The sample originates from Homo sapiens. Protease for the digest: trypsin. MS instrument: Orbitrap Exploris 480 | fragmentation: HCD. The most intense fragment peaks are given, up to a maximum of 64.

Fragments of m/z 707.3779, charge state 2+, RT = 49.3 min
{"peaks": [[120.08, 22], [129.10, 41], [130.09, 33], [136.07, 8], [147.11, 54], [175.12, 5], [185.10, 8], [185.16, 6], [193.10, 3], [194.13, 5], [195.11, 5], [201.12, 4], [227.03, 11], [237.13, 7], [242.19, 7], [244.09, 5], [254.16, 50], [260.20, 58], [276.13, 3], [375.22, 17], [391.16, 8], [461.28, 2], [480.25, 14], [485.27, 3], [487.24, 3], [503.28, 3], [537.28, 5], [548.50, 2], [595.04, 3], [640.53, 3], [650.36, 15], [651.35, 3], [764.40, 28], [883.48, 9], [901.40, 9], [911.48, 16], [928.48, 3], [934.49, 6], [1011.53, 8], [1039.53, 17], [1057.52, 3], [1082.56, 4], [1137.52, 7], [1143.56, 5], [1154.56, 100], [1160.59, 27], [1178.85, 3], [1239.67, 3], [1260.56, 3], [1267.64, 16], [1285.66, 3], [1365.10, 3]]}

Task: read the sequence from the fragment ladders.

The uncharged mass of the precursor at m/z 707.3779 (2+) is 1412.741 Da.

The y ladder begins at 19.018 (water plus a proton) and is read from the C-terminus:
y1 147.11: +128.09 = K
y2 260.20: +113.09 = L/I
y3 375.22: +115.02 = D
y4 503.28: +128.06 = Q
y? 934.49: +431.21 = unidentified residues
y? 1160.59: +226.10 = a gap that fits E + P (order open)
Spacing between the final y ion and MH+: 253.16 = a gap that fits P + R (order open)

b-ion ladder, read starting at the N-terminus, from a single proton (1.007):
b2 254.16: +253.15 = a gap that fits P + R (order open)
b4 480.25: +226.09 = a gap that fits E + P (order open)
b5 537.28: +57.03 = G
b6 650.36: +113.08 = L/I
b7 764.40: +114.04 = N
b8 911.48: +147.08 = F
b9 1039.53: +128.05 = Q
b10 1154.56: +115.03 = D
b11 1267.64: +113.08 = L/I
From the end of the b ladder to the whole peptide (MH+, less water): 128.10 = K

Sequence with mass gaps: [253.15 Da][226.09 Da]GLNFQDLK. L is written for L/I.

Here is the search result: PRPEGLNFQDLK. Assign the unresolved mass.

253.15 = PR (calculated 253.154)
226.09 = PE (calculated 226.095)
Its calculated mass is 1412.741 Da, and the precursor gives 1412.741.

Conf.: high, 99%
Assignments: {"147.11": "y1", "260.20": "y2", "375.22": "y3", "503.28": "y4", "934.49": "y8", "1160.59": "y10", "254.16": "b2", "480.25": "b4", "537.28": "b5", "650.36": "b6", "764.40": "b7", "911.48": "b8", "1039.53": "b9", "1154.56": "b10", "1267.64": "b11", "129.10": "y1-H2O", "130.09": "y1-NH3", "242.19": "y2-H2O", "485.27": "y4-H2O", "1143.56": "y10-NH3", "237.13": "b2-NH3", "1137.52": "b10-NH3", "883.48": "a8", "1011.53": "a9", "244.09": "QD internal", "276.13": "FQ internal", "391.16": "FQD internal", "120.08": "immonium F"}